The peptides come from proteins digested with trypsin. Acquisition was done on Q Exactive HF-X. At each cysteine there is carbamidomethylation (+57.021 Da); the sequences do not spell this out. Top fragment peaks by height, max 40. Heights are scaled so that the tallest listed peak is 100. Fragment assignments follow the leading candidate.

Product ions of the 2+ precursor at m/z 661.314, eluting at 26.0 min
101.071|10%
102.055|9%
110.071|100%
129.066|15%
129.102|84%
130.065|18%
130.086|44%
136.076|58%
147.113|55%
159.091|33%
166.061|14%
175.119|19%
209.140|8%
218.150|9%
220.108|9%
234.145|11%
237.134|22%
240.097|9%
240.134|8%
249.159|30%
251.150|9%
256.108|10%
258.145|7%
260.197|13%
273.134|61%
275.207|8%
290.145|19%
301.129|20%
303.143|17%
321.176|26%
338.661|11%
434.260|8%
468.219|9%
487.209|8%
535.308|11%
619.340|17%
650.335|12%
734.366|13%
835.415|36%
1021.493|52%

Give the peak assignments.
y1 +K at 147.113, y2 +K at 275.207, y6 at 619.340, y7 +D at 734.366, y8 +T at 835.415, y9 +W at 1021.493, b2 +NW at 301.129, b3 +W at 487.209, y1-18 at 129.102, y1-17 at 130.086, y5-17^2 at 258.145, a2 at 273.134, E immonium at 102.055, W immonium at 159.091

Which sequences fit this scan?
NWWTDSGAEKK
Assignment confidence: 99%